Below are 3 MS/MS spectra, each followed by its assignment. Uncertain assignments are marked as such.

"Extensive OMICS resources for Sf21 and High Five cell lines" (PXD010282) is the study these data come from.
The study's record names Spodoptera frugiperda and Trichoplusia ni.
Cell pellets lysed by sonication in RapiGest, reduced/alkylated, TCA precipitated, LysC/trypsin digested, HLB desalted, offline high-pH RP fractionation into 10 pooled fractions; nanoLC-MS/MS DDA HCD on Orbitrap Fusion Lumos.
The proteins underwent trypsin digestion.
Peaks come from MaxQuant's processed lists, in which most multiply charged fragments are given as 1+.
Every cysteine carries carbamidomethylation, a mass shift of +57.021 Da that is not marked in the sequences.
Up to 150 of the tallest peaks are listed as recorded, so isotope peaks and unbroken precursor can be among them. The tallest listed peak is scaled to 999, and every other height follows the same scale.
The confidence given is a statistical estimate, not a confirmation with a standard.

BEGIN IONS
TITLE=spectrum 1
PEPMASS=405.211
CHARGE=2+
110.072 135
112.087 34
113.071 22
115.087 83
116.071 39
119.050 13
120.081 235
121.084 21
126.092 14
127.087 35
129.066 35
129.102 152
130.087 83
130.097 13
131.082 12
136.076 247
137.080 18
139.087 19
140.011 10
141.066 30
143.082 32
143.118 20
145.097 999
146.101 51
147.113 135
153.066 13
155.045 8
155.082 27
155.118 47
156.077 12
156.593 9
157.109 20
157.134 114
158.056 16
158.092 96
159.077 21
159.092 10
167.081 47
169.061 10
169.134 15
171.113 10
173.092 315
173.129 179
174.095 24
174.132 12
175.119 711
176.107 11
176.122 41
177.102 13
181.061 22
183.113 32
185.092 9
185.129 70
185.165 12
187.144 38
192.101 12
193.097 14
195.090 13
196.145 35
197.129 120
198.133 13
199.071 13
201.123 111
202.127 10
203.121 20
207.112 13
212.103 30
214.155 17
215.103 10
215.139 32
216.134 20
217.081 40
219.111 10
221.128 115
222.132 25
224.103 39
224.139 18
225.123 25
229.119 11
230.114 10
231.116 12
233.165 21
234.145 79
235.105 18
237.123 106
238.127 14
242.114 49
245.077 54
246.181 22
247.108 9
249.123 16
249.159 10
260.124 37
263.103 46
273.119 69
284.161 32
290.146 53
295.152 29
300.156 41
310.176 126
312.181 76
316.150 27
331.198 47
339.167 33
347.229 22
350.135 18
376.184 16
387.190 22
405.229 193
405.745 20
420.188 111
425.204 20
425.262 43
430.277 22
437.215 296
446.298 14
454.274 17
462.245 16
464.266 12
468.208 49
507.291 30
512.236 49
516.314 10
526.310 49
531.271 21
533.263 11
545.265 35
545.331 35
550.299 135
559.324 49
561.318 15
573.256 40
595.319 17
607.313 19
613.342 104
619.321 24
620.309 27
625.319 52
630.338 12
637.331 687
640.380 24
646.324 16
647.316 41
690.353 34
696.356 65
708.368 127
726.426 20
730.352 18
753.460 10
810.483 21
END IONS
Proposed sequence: TASLFDR (95%)
Monoisotopic mass: 808.4079 Da
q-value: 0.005
From protein: Perilipin-4 isoform X1 (LOC118268825, A0A9R0E3V7)
Fragment ions: 175.119 (y1), 290.146 (y2), 437.215 (y3), 550.299 (y4), 637.331 (y5), 708.368 (y6), 173.092 (b2), 260.124 (b3), 157.109 (y1-H2O), 158.092 (y1-NH3), 273.119 (y2-NH3), 420.188 (y3-NH3), 619.321 (y5-H2O), 620.309 (y5-NH3), 690.353 (y6-H2O), 155.082 (b2-H2O), 242.114 (b3-H2O), 145.097 (a2), 131.082 (internal AS-CO), 141.066 (internal AS-H2O), 159.077 (internal AS), 173.129 (internal SL-CO), 183.113 (internal SL-H2O), 201.123 (internal SL), 263.103 (internal FD), 376.184 (internal LFD), 112.087 (Imm-R-NH3), 120.081 (Imm-F), 121.084 (Imm-F+i), 146.101 (a2+i), 174.095 (b2+i), 174.132 (internal SL-CO+i), 176.122 (y1+i), 202.127 (internal SL+i)

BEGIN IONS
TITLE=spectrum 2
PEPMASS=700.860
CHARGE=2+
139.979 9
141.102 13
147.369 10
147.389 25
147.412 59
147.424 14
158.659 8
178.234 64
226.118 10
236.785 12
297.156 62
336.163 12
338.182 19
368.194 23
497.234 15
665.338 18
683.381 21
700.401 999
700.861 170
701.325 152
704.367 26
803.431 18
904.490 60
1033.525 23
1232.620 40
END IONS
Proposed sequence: unknown

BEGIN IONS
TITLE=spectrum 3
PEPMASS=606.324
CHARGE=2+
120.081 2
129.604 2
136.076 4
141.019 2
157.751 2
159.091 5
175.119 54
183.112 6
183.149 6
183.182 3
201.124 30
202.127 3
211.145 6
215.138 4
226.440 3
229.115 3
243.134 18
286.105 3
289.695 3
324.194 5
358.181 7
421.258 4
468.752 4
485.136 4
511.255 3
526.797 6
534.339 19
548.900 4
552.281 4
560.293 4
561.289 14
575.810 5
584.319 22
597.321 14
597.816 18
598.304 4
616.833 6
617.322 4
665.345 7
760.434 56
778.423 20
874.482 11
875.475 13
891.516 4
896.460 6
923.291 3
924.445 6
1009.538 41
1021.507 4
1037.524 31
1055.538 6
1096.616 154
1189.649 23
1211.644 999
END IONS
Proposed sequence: DIIAVTFNYR (35%); LSDSVIKMYR (15%)
The evidence is split between these peptides.
Fragment ions (best match): 175.119 (y1), 1096.616 (y9), 229.115 (b2), 760.434 (b7), 874.482 (b8), 1037.524 (b9), 324.194 (b3-H2O), 201.124 (a2), 1009.538 (a9), 597.321 (precursor-H2O^2), 597.816 (precursor-NH3^2), 1211.644 (precursor), 120.081 (Imm-F), 136.076 (Imm-Y), 202.127 (a2+i)